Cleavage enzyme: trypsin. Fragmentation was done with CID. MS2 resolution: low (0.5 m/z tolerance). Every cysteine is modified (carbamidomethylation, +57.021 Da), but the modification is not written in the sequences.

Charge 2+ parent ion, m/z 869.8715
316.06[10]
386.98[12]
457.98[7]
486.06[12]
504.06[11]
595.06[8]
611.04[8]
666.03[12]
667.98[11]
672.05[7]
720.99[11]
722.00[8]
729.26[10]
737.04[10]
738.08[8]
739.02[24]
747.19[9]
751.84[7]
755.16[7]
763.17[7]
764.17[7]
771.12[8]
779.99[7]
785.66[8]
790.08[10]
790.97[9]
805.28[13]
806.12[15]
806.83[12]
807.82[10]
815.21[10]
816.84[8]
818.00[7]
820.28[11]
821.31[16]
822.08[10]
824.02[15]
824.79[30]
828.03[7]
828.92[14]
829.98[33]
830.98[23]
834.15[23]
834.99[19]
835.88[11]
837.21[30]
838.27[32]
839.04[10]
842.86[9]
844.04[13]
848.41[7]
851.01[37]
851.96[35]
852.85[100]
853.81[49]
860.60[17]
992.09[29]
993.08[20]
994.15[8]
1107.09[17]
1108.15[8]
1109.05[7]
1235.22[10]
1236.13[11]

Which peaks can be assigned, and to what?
{"595.06": "y5", "666.03": "y6", "737.04": "y7", "824.02": "y8", "992.09": "y10", "1107.09": "y11", "1235.22": "y12", "805.28": "y16^2", "504.06": "b5", "747.19": "b7", "844.04": "b8", "806.12": "y8-H2O", "386.98": "b4-H2O", "486.06": "b5-H2O", "860.60": "parent-H2O^2", "993.08": "y10 13C", "1108.15": "y11 13C"}

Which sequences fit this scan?
EM(+15.99)GAVQDPASAADM(+15.99)ASR
Match confidence: firm